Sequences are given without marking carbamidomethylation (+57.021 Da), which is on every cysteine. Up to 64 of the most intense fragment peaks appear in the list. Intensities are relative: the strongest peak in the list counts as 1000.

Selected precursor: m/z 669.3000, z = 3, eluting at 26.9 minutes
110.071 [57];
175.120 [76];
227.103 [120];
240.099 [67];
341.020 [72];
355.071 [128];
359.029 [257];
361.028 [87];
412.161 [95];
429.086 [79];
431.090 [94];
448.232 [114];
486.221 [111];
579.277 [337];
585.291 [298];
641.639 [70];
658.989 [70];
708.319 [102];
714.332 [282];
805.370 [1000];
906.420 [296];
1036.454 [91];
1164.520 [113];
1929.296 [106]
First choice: RQYHEQEETPEMMAAR
Conf.: 0.99
Chemical formula: C82H128N26O29S2 | Calculated monoisotopic mass: 2004.8782 Da | Matched intensity: 68% | Bonds covered: 9 of 15 | Protein match: Epidermal growth factor receptor kinase substrate 8 (EPS8, Q12929) | Position in protein: 250-265 | Protein's organism: Homo sapiens | Residues the ladder does not order: R1-Y3, Q6-E7, M12-A15
Interpreted peaks:
* 110.071 = immonium H
* 175.120 = y1
* 227.103 = int. PE
* 448.232 = b3
* 486.221 = b7(2+)
* 579.277 = y5
* 585.291 = b4
* 708.319 = y6
* 714.332 = b5
* 805.370 = y7
* 906.420 = y8

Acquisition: The sample was prepared from Homo sapiens. These are HCD spectra.